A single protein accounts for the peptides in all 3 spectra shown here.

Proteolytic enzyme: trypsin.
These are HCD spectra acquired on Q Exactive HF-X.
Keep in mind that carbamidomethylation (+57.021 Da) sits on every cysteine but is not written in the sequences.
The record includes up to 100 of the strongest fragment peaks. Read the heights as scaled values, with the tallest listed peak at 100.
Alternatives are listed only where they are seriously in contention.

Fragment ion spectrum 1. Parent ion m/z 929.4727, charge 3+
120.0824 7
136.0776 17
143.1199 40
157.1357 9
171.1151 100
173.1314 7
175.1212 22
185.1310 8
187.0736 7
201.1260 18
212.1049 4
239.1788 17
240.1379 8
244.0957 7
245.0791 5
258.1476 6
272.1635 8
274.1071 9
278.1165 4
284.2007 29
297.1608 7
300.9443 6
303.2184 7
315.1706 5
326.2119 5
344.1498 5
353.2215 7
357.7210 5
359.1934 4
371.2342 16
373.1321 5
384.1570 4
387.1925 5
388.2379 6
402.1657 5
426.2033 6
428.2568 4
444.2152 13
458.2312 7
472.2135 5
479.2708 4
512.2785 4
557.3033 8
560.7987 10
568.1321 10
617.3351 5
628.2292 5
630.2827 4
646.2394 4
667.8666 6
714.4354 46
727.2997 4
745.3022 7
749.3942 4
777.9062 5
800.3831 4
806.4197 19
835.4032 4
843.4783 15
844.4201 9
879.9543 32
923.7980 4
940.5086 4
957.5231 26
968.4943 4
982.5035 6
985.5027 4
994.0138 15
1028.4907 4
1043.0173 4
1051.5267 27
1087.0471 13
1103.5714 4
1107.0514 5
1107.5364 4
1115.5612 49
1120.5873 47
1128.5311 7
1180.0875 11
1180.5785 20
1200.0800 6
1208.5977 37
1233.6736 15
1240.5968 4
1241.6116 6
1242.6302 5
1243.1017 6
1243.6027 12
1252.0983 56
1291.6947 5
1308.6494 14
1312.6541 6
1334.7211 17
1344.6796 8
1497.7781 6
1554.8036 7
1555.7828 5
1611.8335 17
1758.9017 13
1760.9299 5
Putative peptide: VALSGEGADEVFGGYTIYNEPNSLKR, very high
Labelled peaks: Imm-F 120.08 | Imm-Y 136.08 | a(2) 143.12 | int. AL-CO 157.14 | b(2) 171.12 | int. LS-CO 173.13 | y(1) 175.12 | int. AL 185.13 | int. GE 187.07 | int. LS 201.13 | int. PN 212.10 | int. LSG-H2O 240.14 | int. NE 244.10 | int. DE 245.08 | int. LSG 258.15 | int. ALS 272.16 | int. SGE 274.11 | int. YN 278.12 | b(3) 284.20 | int. NSL-H2O 297.16 | y(2) 303.22 | int. NSL 315.17 | int. DEV 344.15 | b(4)-H2O 353.22 | y(6)^2 357.72 | b(4) 371.23 | int. LSGE 387.19 | b(5) 428.26 | y(8)^2 479.27 | b(6) 557.30 | y(9)^2 560.80 | y(10)^2 617.34 | y(11)^2 667.87 | y(6) 714.44 | y(12)^2 749.39 | y(13)^2 777.91 | b(9) 800.38 | y(14)^2 806.42 | y(7) 843.48 | y(15)^2 879.95 | precursor-NH3^3 923.80 | y(8) 957.52 | y(17)-NH3^2 985.50 | y(17)^2 994.01 | y(18)-NH3^2 1043.02 | y(18)^2 1051.53 | y(19)^2 1087.05 | y(9)-NH3 1103.57 | y(20)-NH3^2 1107.05 | y(20)^2 1115.56 | y(9) 1120.59 | y(21)^2 1180.09 | y(22)-NH3^2 1200.08 | y(22)^2 1208.60 | y(10) 1233.67 | y(23)-H2O^2 1243.10 | y(23)-NH3^2 1243.60 | y(23)^2 1252.10 | y(24)^2 1308.65 | y(11) 1334.72 | y(12) 1497.78 | y(13) 1554.80 | y(14) 1611.83 | y(15) 1758.90

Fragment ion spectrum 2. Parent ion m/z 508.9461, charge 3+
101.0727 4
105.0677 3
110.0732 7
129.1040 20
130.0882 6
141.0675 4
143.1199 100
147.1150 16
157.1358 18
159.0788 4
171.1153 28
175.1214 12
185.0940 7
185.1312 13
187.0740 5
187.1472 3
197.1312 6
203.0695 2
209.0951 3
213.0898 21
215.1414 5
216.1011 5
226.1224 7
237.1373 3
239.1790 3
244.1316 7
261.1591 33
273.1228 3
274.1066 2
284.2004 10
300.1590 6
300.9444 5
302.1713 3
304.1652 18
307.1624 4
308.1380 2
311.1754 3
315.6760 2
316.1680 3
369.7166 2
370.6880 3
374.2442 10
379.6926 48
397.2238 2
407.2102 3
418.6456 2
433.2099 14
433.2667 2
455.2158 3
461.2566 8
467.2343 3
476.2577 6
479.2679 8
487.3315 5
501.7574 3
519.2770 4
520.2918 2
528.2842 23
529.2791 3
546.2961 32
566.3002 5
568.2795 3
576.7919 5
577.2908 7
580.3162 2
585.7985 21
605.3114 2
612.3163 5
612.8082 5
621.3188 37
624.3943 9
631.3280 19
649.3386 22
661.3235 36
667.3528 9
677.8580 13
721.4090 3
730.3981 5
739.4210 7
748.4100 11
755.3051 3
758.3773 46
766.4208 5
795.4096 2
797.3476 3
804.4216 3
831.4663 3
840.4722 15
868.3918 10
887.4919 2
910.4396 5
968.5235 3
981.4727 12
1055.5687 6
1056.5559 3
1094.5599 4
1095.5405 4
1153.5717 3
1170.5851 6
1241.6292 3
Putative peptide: GIIADSQTDHLINK, very high
Labelled peaks: Imm-Q 101.07 | Imm-H 110.07 | y(1)-H2O 129.10 | y(1)-NH3 130.09 | a(2) 143.12 | y(1) 147.12 | int. IA-CO 157.14 | int. AD-CO 159.08 | b(2) 171.12 | int. IA 185.13 | int. AD 187.07 | int. DS 203.07 | int. SQ 216.10 | y(2)-NH3 244.13 | y(2) 261.16 | int. ADS 274.11 | b(3) 284.20 | int. IAD 300.16 | y(3) 374.24 | int. TDHL 467.23 | y(8)-NH3^2 476.26 | y(4) 487.33 | y(9)-H2O^2 519.28 | y(9)^2 528.28 | y(10)-H2O^2 576.79 | y(10)-NH3^2 577.29 | y(10)^2 585.80 | y(11)-H2O^2 612.32 | y(11)-NH3^2 612.81 | y(11)^2 621.32 | y(5) 624.39 | b(7)-H2O 667.35 | y(12)^2 677.86 | y(6)-H2O 721.41 | y(6) 739.42 | y(7) 840.47 | y(8) 968.52 | y(9) 1055.57 | y(10)-NH3 1153.57 | y(10) 1170.59 | y(11) 1241.63
Probable second peptide in the scan: ELVHSTVPDIEER (3+), giving y(1) 175.12 | y(2) 304.17 | y(3) 433.21 | b(4) 479.27 | y(4) 546.30 | b(5) 566.30 | y(5) 661.32 | y(6) 758.38 | b(7) 766.42

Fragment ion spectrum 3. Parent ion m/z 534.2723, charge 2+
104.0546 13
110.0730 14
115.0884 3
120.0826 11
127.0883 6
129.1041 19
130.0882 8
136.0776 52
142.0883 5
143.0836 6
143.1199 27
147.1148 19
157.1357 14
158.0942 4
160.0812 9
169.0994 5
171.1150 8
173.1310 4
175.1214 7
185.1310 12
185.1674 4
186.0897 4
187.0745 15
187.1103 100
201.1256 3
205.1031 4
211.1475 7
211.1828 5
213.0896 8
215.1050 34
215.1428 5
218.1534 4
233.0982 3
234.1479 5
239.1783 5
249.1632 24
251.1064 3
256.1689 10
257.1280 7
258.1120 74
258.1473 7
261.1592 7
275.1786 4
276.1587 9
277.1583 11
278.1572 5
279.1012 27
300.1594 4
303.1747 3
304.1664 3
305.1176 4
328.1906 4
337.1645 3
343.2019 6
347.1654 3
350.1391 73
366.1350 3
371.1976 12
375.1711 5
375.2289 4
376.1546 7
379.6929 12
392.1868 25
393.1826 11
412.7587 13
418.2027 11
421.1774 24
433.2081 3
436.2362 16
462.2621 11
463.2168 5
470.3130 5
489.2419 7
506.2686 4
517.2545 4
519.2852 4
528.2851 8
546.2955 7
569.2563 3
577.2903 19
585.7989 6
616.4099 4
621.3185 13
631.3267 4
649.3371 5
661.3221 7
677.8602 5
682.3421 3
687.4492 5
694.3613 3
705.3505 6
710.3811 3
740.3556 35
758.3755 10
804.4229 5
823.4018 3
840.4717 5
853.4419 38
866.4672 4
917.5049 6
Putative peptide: DVLYDSVEK, very high
Labelled peaks: y(1)-H2O 129.10 | y(1)-NH3 130.09 | Imm-Y 136.08 | y(1) 147.11 | a(2) 187.11 | b(2) 215.11 | y(2)-H2O 258.15 | y(2) 276.16 | b(3) 328.19 | int. YDS 366.14 | y(3) 375.23 | int. LYD 392.19 | y(4) 462.26 | y(5) 577.29 | y(6) 740.36 | y(7) 853.44
Probable second peptide in the scan: MTAQHILVADEATAK (3+), giving y(2) 218.15 | b(2) 233.10 | y(5) 519.29 | b(5) 569.26 | b(6) 682.34 | y(7) 705.35 | y(8) 804.42 | y(9) 917.50

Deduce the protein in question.
asparagine synthase (glutamine-hydrolyzing) (asnB, A0AAW9JPU1, Carnobacterium maltaromaticum).

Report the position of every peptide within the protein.
DVLYDSVEK (244-252), VALSGEGADEVFGGYTIYNEPNSLKR (359-384), GIIADSQTDHLINK (566-579).

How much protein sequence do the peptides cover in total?
The protein has 631 residues and they cover 49 of them (8%).